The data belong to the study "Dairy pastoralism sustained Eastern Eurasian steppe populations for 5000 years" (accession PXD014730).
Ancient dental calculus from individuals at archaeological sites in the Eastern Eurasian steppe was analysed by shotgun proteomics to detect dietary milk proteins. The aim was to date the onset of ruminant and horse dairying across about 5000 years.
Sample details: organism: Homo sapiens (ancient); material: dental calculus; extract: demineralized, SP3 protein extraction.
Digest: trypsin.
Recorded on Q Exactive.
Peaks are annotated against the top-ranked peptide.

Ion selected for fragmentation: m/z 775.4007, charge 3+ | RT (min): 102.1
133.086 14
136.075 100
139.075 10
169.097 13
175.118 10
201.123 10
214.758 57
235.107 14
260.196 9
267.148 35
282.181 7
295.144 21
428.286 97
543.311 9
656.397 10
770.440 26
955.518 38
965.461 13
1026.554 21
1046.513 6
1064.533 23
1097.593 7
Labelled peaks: y2 +LK = 260.196; y4 +PA = 428.286; y5 +D = 543.311; y6 +L = 656.397; y7 +N = 770.440; y9 +GQ = 955.518; y10 +A = 1026.554; y11 +A = 1097.593; b2 +FF = 295.144; b8 = 965.461; b9 +V = 1064.533; b9-H2O = 1046.513; a2 = 267.148; int(PA) = 169.097; int(YA) = 235.107; int(PAL) = 282.181; immonium Y = 136.075
Top hit: FFLGEIEEVYAAGQNLDPALK (prob. 0.99)
Chemical formula: C108H162N24O33
Precursor error: +2.9 ppm
Share of listed intensity explained: 82%
Bond coverage: 11 of 20
Precursor neutral mass: 2323.180 Da
Order not shown by the fragments: L3-E8, G13-Q14, P18-A19, L20-K21